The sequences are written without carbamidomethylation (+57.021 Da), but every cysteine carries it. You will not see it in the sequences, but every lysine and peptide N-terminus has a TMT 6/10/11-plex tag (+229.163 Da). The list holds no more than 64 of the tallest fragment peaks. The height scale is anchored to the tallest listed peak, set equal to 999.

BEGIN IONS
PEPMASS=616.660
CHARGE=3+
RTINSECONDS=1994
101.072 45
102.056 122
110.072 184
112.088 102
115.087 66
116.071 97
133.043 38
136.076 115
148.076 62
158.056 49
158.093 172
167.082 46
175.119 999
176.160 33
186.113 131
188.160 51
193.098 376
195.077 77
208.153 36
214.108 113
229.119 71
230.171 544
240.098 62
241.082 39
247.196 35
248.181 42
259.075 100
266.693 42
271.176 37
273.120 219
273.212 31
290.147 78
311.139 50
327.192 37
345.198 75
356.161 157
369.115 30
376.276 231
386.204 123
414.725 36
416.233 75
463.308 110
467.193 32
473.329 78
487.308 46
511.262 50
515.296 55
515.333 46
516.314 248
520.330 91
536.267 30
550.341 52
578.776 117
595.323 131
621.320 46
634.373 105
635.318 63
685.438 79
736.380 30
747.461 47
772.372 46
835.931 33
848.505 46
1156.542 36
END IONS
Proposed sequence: M[+15.9949]REEENEGIVQLR
Probability: 0.90
PTMs: oxidation on M1
Elemental formula: C73[13C]4H131N22[15N]O27S
Intensity explained: 37%
Backbone bonds with an ion: 4 of 12
Protein: Cullin-5 (Cul5, Q9D5V5)
Protein positions: 699-711
Measured neutral mass: 1846.958 Da
Ion assignments: 175.119 y1, 230.171 whole tag, 158.093 y1-NH3, 595.323 parent-CH4SO(3+), 102.056 immonium E, 112.088 immonium R-NH3, 685.438 y6, 515.296 b2-H2O, 772.372 b11-NH3(2+), 515.333 y4, 101.072 immonium Q, 271.176 y2-NH3, 1156.542 b8-CH4SO, 736.380 y12(2+)

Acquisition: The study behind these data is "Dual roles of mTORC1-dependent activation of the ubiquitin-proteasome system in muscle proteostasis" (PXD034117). The sample originates from Mus musculus. Sample details: material: skeletal muscle. Peptides were produced with trypsin as the protease. Data acquired on Q Exactive HF.